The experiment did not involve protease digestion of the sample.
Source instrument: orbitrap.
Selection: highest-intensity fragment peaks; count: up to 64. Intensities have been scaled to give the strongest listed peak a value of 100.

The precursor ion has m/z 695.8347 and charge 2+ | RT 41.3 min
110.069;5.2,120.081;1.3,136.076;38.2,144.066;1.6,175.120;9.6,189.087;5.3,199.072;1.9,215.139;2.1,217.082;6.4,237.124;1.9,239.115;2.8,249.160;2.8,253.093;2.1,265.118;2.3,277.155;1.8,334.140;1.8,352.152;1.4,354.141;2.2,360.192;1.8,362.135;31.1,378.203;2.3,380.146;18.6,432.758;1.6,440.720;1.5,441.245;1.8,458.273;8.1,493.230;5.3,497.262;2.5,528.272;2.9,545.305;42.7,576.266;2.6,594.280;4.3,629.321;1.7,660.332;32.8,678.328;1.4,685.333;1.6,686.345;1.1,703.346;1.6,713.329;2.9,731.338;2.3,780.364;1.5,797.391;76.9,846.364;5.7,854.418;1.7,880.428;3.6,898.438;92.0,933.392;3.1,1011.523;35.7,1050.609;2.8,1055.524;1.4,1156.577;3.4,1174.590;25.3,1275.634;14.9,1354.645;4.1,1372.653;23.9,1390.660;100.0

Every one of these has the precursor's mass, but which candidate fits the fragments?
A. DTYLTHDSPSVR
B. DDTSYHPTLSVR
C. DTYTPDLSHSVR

Best fit: A
b and y ions that find a matching peak: 16 for A, 2 for B and 6 for C.

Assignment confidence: high, 99%
Assigned peaks:
Y immonium 136.08
y1 175.12
a2 189.09
b2-H2O 199.07
int(LT) 215.14
b2 217.08
int(TY-CO) 237.12
int(TH) 239.12
int(YL-CO) 249.16
int(HD) 253.09
int(TY) 265.12
int(YL) 277.16
a3 352.15
int(THD) 354.14
int(TYL-H2O) 360.19
b3-H2O 362.14
int(TYL) 378.20
b3 380.15
y8-H2O^2 440.72
y4-NH3 441.25
y4 458.27
b4 493.23
y9-H2O^2 497.26
y5 545.31
b5-H2O 576.27
b5 594.28
y11-H2O^2 629.32
y6 660.33
a6 703.35
b6-H2O 713.33
b6 731.34
y7-NH3 780.36
y7 797.39
b7 846.36
y8-H2O 880.43
y8 898.44
b8 933.39
y9 1011.52
y10-H2O 1156.58
y10 1174.59
y11 1275.63
p 1390.66